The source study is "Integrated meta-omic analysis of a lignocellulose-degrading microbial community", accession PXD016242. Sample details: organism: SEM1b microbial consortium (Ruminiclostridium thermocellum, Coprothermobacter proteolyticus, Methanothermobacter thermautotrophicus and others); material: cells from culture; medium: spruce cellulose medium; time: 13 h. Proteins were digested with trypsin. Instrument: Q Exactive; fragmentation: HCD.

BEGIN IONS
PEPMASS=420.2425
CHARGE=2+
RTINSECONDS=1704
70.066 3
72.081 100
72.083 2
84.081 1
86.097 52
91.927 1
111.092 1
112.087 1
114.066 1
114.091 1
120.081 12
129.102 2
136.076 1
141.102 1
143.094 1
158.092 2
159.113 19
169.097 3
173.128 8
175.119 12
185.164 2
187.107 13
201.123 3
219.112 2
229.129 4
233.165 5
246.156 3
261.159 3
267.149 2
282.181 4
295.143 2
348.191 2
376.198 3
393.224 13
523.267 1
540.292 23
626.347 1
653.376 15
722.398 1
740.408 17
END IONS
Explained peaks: 72.081 imm(V), 86.097 imm(L/I), 112.087 imm(R-NH3), 120.081 imm(F), 158.092 y1-NH3, 159.113 a2, 169.097 b2-H2O, 173.128 internal SL-CO, 175.119 y1, 187.107 b2, 201.123 internal SL, 219.112 internal FA, 229.129 y2-NH3, 233.165 internal LF-CO, 246.156 y2, 261.159 internal LF, 267.149 internal FF-CO, 282.181 b3-H2O, 295.143 internal FF, 348.191 internal SLF, 376.198 y3-NH3, 393.224 y3, 523.267 y4-NH3, 540.292 y4, 653.376 y5, 722.398 y6-H2O, 740.408 y6
Ranked matches:
  VSLFFAR (0.99)
Elemental formula: C41H62N10O9; Monoisotopic mass: 838.4701 Da; Explained intensity: 94%; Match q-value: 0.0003; Measured neutral mass: 838.470 Da